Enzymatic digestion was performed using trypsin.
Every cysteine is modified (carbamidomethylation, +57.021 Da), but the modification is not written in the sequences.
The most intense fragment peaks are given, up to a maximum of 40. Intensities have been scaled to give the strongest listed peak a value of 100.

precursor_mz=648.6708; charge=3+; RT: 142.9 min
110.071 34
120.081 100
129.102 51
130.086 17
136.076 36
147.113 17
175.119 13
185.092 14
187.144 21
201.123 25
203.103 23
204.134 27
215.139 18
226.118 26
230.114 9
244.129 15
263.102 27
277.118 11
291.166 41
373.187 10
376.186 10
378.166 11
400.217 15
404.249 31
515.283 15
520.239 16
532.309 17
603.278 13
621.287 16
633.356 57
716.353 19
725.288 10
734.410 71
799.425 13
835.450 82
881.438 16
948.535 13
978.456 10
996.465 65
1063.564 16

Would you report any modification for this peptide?
No reportable modification.

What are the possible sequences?
EKFDTLFDLTTTQLSGK [99%]

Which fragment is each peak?
120.081 [imm. F], 835.450 [y8], 734.410 [y7], 996.465 [b8], 633.356 [y6], 129.102 [y1-H2O], 291.166 [y3], 404.249 [y4], 263.102 [int FD], 204.134 [y2], 201.123 [int LS], 203.103 [int TT], 187.144 [int TL-CO], 716.353 [b6-H2O], 215.139 [int TL], 532.309 [y5], 130.086 [y1-NH3], 147.113 [y1], 1063.564 [y10], 520.239 [b4], 621.287 [b5], 881.438 [b7], 515.283 [y5-NH3], 185.092 [int TT-H2O], 948.535 [y9], 603.278 [b5-H2O], 978.456 [b8-H2O], 376.186 [int LFD], 230.114 [int TQ]

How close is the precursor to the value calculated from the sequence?
The theoretical m/z is 648.6702, which gives an error of +0.9 ppm.

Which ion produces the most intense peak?
m/z: 120.081 | Ion: imm. F | Description: the immonium ion of phenylalanine

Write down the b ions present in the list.
b4, b5, b7 and b8.

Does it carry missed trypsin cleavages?
missed=1; after K2.